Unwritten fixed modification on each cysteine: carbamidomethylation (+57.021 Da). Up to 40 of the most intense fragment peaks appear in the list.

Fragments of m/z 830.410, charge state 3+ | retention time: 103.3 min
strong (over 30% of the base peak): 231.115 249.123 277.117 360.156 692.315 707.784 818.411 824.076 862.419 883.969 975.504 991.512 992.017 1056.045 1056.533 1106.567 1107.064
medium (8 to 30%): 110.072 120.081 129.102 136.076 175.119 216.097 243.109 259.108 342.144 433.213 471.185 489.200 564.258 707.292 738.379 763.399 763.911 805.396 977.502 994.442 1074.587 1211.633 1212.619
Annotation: y1 +R = 175.119, y4 +GSN = 433.213, y5 +M = 564.258, y6 +Q = 692.315, y7 +L = 805.396, y8 +G = 862.419, y9 +I = 975.504, y10 +V = 1074.587, y11 +H = 1211.633, y14^2+ +EGK = 763.399, y16^2+ +LQ = 883.969, y18^2+ +SQ = 991.512, y19^2+ +E = 1056.045, y20^2+ +T = 1106.567, b2 +EF = 277.117, y15-18^2+ = 818.411, b2-18 = 259.108, b3-18 = 360.156, b4-18 = 489.200, a2 = 249.123, parent-18^3+ = 824.076, SQ internal = 216.097, imm. H = 110.072, imm. F = 120.081, y18^2+ M+1 = 992.017, y20^2+ M+1 = 1107.064
First choice: EFTESQLQEGKHVIGLQMGSNR via the M+1 peak (prob. 65%); or EFTESQ(deam)LQEGKHVIGLQMGSNR (prob. 20%)
The 1 Da shift has two readings: isotope or deamidation.
Protein's organism: Homo sapiens | Observed mass: 2488.208 Da (M+1 peak)

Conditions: Biological source: Homo sapiens. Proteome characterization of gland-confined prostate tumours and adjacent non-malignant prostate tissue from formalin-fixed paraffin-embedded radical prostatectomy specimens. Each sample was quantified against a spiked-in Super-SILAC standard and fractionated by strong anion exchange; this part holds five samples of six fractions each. Experimental condition: material: prostate tissue, formalin-fixed paraffin-embedded; method: Super-SILAC spike-in standard, SAX fractionation, Q Exactive; extract: whole cell protein extract, FASP digest. The protease here was trypsin. Precursors were fragmented using HCD.